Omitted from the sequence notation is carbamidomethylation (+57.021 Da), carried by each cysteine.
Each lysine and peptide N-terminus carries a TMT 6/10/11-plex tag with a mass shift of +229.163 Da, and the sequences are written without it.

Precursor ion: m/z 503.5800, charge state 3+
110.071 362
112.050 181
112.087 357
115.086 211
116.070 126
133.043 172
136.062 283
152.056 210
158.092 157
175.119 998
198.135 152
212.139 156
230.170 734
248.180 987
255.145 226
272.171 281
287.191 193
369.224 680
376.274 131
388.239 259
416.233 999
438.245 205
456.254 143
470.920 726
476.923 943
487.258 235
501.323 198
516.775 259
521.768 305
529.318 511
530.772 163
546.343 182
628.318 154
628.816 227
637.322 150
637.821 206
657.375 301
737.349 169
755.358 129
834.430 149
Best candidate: GELQCRS[Phospho]PPR
Chance of being right: 99%
Other possibilities: none found
PTMs: phosphorylation on S7
Formula: C56[13C]4H103N19[15N]O21PS
Calculated mass: 1507.7170 Da
Matched intensity: 57%
Bond coverage: 8 of 9
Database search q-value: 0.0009
Protein: TBC1 domain family member 10A (TBC1D10A, Q9BXI6)
Fragment matches: 112.087: immonium R-NH3, 133.043: immonium C(cam), 158.092: y1-NH3, 175.119: y1, 230.170: intact tag, 255.145: y2-NH3, 272.171: y2, 287.191: b1, 369.224: y3, 388.239: a2, 416.233: b2, 438.245: y4-H3PO4, 470.920: prec-H3PO4+++, 487.258: b6++, 501.323: a3, 521.768: b7-H3PO4++, 529.318: b3, 657.375: b4

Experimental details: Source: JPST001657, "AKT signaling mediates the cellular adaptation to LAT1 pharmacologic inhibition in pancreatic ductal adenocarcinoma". Origin (species): Homo sapiens. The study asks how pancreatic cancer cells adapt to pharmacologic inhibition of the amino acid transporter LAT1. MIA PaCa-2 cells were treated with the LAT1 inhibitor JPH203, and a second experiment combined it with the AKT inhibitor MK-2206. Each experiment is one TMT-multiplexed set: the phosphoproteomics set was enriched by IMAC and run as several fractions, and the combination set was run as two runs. The peptides result from digestion with trypsin. Acquisition instrument: Q Exactive.